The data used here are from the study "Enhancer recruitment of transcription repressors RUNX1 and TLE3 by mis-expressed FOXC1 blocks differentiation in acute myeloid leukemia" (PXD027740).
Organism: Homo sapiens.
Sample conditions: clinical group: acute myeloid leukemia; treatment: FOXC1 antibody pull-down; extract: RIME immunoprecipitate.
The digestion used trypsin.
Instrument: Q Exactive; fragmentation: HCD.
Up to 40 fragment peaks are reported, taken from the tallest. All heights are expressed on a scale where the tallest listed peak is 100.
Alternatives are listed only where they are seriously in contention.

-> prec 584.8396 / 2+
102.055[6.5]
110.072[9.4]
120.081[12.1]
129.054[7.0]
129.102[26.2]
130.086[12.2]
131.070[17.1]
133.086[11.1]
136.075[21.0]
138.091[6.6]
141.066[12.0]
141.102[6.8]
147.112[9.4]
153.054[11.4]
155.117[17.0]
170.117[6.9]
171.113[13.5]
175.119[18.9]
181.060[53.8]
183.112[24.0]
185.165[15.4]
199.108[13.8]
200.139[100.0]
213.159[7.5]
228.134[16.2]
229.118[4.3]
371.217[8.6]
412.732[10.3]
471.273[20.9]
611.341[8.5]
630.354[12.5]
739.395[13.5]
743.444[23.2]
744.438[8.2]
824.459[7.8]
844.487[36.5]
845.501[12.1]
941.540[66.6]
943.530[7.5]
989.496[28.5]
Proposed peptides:
  NLPTINRLEV (80%)
  another sequence or form (20%)
Measured neutral mass: 1167.665 Da
Marked peaks:
630.354  y5
743.444  y6
844.487  y7
941.540  y8
471.273  y8++
228.134  b2
229.118  y2-H2O
200.139  a2
102.055  E immonium